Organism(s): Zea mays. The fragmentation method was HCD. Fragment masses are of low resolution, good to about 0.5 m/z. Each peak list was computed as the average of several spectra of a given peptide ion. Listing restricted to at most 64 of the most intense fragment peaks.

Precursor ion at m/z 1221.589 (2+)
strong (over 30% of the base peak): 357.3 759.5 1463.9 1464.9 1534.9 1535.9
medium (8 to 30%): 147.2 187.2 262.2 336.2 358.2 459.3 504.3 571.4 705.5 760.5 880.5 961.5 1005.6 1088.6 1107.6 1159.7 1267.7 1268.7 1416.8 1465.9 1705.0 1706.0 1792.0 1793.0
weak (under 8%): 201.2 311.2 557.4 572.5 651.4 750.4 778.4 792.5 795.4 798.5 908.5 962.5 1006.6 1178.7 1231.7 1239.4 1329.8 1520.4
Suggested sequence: YGDGEESGLAPVDFFVSTVDPLK (very strong, 99%)
Modifications: none | Calculated monoisotopic mass: 2441.1638 Da | Matched intensity: 71% | Bond coverage: 12 of 22
Fragment annotation: y1 = 147.2; y3 = 357.3; y5 = 571.4; y7 = 759.5; y9 = 1005.6; y11 = 1267.7; y13 = 1463.9; y14 = 1534.9; y16 = 1705.0; y17 = 1792.0; b3 = 336.2; b6 = 651.4; b8 = 795.4; b9 = 908.5; b5-H2O = 504.3; b10-H2O = 961.5; a9 = 880.5; y3 M+1 = 358.2; y7 M+1 = 760.5; y9 M+1 = 1006.6; y11 M+1 = 1268.7; y13 M+1 = 1464.9; y14 M+1 = 1535.9; y16 M+1 = 1706.0; y17 M+1 = 1793.0